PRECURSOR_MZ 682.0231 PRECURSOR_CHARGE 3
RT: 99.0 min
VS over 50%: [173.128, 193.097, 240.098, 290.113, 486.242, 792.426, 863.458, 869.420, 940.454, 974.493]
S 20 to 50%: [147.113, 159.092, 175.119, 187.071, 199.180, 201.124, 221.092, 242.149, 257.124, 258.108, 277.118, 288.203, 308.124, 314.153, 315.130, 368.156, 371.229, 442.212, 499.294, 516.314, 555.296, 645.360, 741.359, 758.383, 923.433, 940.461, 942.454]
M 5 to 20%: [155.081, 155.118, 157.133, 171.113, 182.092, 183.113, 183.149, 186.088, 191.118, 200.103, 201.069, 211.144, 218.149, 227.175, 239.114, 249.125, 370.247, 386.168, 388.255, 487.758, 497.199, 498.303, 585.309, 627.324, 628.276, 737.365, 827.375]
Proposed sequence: LPCLQGEQAIQAFEQQIK
ID confidence: 0.99
Other possibilities: n/a
Mods: none | Calculated mass: 2043.0459 Da | Cleavages seen: 12 of 17 | Precursor neutral mass: 2043.047 Da | Residues whose order the peaks leave open: L1-P2, L4-Q5, G6-E7, I10-Q11, Q16-I17
Annotation: 974.493 is y8-NH3; 863.458 is y7; 869.420 is b8; 792.426 is y6; 940.454 is b9; 147.113 is y1; 442.212 is int. PCLQ; 645.360 is y5; 368.156 is int. EQQ-H2O; 315.130 is int. QGE; 371.229 is y3-NH3; 923.433 is b9-NH3; 555.296 is b5; 741.359 is b7; 314.153 is b3; 516.314 is y4; 498.303 is y4-H2O; 628.276 is int. PCLQGE; 183.149 is a2; 211.144 is b2; 386.168 is int. EQQ; 388.255 is y3; 370.247 is y3-H2O

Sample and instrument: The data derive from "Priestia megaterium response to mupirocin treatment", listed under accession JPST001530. Taxonomy: Priestia megaterium NBRC 15308 = ATCC 14581. The sample: strain: NBRC 15308 (ATCC 14581). The protein sample was treated with trypsin for digestion. The measurements were made on Q Exactive.